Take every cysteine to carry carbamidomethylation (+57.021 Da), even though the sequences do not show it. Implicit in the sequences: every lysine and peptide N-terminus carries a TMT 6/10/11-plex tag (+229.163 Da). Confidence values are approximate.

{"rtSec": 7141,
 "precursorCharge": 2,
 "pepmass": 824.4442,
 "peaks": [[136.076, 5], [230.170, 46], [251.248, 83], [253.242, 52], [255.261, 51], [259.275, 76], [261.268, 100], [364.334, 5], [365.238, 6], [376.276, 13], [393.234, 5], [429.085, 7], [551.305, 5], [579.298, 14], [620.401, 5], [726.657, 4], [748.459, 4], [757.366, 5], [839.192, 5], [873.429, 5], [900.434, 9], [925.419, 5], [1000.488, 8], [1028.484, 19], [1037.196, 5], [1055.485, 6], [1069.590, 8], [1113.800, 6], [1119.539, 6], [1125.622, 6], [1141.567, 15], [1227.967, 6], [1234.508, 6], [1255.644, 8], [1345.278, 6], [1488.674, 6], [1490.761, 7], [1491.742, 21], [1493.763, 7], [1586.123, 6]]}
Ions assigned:
mz,ion
230.170,cleaved tag
1028.484,b7
1141.567,b8
579.298,b3
376.276,y1
900.434,b6
1000.488,a7
1069.590,y7
365.238,a1
620.401,y3
136.076,immonium Y
393.234,b1
551.305,a3
748.459,y4
Likeliest peptide: YGEYGTQLMK 99%
Formula: C69[13C]8H120N14[15N]2O21S
Calculated monoisotopic mass: 1646.8744 Da
Intensity explained: 25%
Cleavages seen: 6 of 9
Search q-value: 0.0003
Protein: Putative C1q domain containing protein MgC1q44 (MgC1q44, F0V481)
Taxon: Mytilus galloprovincialis
Residues whose order the peaks leave open: G2-E3, Y4-T6

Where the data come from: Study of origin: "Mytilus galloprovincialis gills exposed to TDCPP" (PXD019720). The sample under study is from Mytilus galloprovincialis. The sample: run type: fraction series; material: gills; mixed conditions: control, solvent control (acetone) and TDCPP 10 µg/L at 7 and 28 days; extract: high pH reversed-phase peptide fraction; fraction: fraction 5. The digest was prepared with trypsin. The instrument in this experiment was LTQ Orbitrap Elite.